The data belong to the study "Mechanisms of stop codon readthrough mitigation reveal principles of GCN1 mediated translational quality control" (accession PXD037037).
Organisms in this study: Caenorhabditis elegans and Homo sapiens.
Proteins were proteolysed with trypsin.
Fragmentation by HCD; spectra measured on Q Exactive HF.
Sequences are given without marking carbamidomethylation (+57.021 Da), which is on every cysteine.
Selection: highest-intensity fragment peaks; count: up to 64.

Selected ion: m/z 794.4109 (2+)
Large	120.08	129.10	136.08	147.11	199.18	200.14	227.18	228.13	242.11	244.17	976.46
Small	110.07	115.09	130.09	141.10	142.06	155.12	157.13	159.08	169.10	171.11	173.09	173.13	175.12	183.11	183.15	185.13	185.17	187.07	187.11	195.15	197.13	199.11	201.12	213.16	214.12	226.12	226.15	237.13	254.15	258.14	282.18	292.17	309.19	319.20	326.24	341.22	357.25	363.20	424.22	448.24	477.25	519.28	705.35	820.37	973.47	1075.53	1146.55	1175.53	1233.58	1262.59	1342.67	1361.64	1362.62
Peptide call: IIVSSDGDTDDLLPK (0.99)
Modified residues: none
Monoisotopic mass: 1586.8039 Da
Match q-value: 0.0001
Protein: SUMO-activating enzyme subunit uba-2 (uba-2, Q9NAN1)
Location: 478-492
Observed mass: 1586.807 Da
Stretches of unproven order: S5-L12
What each peak is:
mz,ion
199.18,a2
227.18,b2
244.17,y2
147.11,y1
129.10,y1-H2O
130.09,y1-NH3
1361.64,y13
357.25,y3
226.15,y2-H2O
1175.53,y11
326.24,b3